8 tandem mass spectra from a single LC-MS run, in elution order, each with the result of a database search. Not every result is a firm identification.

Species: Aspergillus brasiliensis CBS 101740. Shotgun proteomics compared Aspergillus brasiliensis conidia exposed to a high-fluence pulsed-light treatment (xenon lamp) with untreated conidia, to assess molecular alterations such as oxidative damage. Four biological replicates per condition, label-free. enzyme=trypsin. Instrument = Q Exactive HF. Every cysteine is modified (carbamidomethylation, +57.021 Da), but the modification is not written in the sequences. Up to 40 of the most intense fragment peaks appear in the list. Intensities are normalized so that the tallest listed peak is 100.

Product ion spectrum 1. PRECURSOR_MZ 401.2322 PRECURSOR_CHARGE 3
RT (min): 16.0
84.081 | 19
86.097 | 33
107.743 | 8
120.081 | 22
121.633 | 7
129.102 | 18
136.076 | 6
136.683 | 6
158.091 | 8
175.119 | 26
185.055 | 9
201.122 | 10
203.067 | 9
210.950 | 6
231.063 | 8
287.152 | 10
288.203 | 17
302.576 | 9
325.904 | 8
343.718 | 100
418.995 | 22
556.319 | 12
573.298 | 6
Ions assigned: -
First choice: no reliable match

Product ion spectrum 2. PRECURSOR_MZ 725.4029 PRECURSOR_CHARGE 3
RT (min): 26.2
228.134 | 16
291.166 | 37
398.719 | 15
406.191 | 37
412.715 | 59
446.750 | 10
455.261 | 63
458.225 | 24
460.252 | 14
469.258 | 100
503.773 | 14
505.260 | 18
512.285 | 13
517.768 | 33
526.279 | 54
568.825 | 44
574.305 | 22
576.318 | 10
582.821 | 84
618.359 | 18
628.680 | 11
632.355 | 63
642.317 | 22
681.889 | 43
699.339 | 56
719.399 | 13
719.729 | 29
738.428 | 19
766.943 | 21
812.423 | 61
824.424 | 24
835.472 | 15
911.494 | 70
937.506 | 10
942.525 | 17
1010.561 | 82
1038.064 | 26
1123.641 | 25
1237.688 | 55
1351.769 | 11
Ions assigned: -
First choice: no confident match

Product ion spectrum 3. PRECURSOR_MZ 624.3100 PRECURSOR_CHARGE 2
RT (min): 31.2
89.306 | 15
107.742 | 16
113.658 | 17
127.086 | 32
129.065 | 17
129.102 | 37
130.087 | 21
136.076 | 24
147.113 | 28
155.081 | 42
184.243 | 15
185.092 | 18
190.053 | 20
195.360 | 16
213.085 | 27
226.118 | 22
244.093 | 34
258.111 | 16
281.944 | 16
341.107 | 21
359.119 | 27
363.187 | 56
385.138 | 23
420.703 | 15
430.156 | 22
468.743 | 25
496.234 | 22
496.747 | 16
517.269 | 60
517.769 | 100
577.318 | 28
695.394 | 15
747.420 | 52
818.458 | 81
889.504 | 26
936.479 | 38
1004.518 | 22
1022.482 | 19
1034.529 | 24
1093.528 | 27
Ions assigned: {"y1+ +K": 147.113, "y8+": 889.504, "y9+ +D": 1004.518, "b2+ +DQ": 244.093, "b3+ +D": 359.119, "y1-H2O+": 129.102, "y1-NH3+": 130.087, "b3-H2O+": 341.107}
First choice: DQDLEGKLSDK
Match confidence: about even, 50%
Could also be: another sequence or form - about even, 50%

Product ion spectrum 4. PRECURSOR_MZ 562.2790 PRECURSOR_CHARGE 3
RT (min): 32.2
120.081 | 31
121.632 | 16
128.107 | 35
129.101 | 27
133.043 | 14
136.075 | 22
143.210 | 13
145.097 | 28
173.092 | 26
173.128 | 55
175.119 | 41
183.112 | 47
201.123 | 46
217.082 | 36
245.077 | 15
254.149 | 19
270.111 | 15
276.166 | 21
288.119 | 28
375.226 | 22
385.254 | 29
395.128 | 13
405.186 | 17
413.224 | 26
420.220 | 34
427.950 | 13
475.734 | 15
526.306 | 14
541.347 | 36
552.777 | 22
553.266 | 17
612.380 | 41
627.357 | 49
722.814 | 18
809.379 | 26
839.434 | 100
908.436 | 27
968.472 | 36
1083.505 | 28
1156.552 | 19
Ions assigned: -
First choice: not identified

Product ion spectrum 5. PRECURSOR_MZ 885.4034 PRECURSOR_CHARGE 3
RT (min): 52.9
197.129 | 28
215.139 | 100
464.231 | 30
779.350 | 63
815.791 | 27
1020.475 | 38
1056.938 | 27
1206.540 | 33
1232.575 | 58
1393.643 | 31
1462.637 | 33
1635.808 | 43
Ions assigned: {"y4+": 464.231, "y6+ +WE": 779.350, "y10+": 1232.575, "y12+ +DD": 1462.637, "y21++": 1206.540, "a2+": 215.139}
First choice: EITTGGM(ox)NMKIDDPDLQWETSEK
Match confidence: less likely, 30%
Could also be: EITTGGMNM(ox)KIDDPDLQWETSEK - less likely, 30%; another sequence or form - about even, 40%

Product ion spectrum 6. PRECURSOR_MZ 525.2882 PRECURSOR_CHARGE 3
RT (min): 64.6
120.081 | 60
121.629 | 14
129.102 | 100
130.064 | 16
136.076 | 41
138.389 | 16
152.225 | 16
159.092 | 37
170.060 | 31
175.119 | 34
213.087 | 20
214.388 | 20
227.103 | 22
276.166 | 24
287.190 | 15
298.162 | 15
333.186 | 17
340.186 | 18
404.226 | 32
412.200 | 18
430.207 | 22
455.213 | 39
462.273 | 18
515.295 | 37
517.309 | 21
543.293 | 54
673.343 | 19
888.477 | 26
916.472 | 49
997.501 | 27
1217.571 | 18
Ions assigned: -
First choice: no peptide assigned

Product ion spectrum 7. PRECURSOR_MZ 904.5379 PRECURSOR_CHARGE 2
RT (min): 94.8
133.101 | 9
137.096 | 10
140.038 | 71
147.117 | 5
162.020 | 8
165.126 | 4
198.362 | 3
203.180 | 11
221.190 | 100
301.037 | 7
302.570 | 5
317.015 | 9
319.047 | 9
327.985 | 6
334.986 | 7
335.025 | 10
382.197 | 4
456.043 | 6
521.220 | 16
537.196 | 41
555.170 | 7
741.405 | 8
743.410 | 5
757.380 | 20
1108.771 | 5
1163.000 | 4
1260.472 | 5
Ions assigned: -
First choice: not identified

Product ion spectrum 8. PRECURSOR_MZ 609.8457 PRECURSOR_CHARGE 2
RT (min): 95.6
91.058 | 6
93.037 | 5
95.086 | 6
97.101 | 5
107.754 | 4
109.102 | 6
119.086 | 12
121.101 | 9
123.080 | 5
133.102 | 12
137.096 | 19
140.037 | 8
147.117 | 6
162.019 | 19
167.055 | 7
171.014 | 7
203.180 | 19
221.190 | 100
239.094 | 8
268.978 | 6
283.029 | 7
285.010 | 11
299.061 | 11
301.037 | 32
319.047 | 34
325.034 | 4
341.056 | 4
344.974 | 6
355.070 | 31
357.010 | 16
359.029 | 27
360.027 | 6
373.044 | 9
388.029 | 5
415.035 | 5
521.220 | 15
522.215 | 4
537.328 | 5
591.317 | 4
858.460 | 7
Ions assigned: -
First choice: no reliable match